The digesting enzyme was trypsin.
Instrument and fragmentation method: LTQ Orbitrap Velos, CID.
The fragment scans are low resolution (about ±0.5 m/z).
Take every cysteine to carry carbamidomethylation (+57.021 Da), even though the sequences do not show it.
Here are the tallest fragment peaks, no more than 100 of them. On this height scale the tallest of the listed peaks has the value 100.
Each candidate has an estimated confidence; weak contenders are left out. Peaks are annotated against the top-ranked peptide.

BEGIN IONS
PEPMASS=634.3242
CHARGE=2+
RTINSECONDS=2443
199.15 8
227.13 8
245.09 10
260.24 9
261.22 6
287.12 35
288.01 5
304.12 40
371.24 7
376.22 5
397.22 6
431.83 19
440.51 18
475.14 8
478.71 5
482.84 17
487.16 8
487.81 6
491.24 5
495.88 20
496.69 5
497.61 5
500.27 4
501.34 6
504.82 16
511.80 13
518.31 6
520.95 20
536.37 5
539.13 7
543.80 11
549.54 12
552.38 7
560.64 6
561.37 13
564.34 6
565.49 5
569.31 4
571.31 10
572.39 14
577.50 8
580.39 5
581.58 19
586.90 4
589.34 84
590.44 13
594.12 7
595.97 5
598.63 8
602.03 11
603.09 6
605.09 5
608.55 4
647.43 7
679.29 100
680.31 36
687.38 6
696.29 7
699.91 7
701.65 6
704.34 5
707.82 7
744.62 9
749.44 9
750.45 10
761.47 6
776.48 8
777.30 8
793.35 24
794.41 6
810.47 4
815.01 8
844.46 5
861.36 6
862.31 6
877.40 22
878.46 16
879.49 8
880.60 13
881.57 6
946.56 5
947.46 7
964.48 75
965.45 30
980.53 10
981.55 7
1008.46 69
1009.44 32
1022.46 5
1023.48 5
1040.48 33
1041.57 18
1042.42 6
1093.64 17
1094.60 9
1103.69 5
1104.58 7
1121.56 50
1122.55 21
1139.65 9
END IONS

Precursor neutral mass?
1266.634 Da, which is the difference m/z − 1.00728 multiplied by 2.

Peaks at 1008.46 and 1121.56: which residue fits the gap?
With a residue mass of 113.08, leucine or isoleucine (L/I) matches the gap of 113.10.

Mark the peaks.
- y_2 +LK, 260.24
- y_5 +NSQ, 589.34
- y_6 +D, 704.34
- y_8 +PY, 964.48
- y_8++, 482.84
- b_2 +FR, 304.12
- b_4 +PY, 564.34
- b_5 +D, 679.29
- b_6 +N, 793.35
- b_8 +SQ, 1008.46
- b_8++, 504.82
- b_9 +L, 1121.56
- y_3-NH3, 371.24
- y_5-H2O, 571.31
- y_5-NH3, 572.39
- y_6-NH3, 687.38
- y_8-H2O, 946.56
- y_8-NH3, 947.46
- b_2-NH3, 287.12
- b_7-H2O, 862.31
- b_9-NH3, 1104.58
- a_4, 536.37
- y_5 isotope, 590.44
- b_5 isotope, 680.31
- b_6 isotope, 794.41
- y_8 isotope, 965.45
- b_8 isotope, 1009.44
- b_9 isotope, 1122.55

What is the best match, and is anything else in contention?
1. FRPYDNSQLK (prob. 0.99)

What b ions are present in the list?
b2, b4, b5, b6, b8 and b9.

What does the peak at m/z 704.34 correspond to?
Peak at m/z 704.34, assigned y_6: the last 6 residues (DNSQLK), charge 1+.